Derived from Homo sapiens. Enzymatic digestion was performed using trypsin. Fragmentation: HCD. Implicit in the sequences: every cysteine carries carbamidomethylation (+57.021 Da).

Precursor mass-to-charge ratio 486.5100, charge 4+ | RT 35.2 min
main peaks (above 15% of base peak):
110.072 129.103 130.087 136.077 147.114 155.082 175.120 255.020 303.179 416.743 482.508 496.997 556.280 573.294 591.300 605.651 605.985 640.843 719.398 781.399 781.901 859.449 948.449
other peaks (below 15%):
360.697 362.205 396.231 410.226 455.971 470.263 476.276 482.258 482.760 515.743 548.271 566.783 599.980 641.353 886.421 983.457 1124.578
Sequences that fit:
1. KPGVSGHGVYELKDESLK, 90%
PTMs: none
Intensity explained: 67%
Source protein: E3 ubiquitin-protein ligase UBR1 (UBR1, Q8IWV7)
Residues: 812-829
Precursor neutral mass: 1942.011 Da
Residues the ladder does not order: G3-V4, S5-H7, Y10-E11, E15-L17
Peaks accounted for: 110.072 -> immonium H, 129.103 -> y1-H2O, 130.087 -> y1-NH3, 136.077 -> immonium Y, 147.114 -> y1, 155.082 -> int(PG), 360.697 -> b8(2+), 410.226 -> b9(2+), 416.743 -> y7(2+), 476.276 -> y4, 482.258 -> prec-NH3(4+), 482.760 -> b10-H2O(2+), 556.280 -> b11(2+), 573.294 -> y16(3+), 591.300 -> y5, 605.651 -> y17(3+), 605.985 -> y17(3+)+i, 640.843 -> y11(2+), 719.398 -> y6, 781.399 -> y14(2+), 781.901 -> y14(2+)+i, 859.449 -> y16(2+), 1124.578 -> y9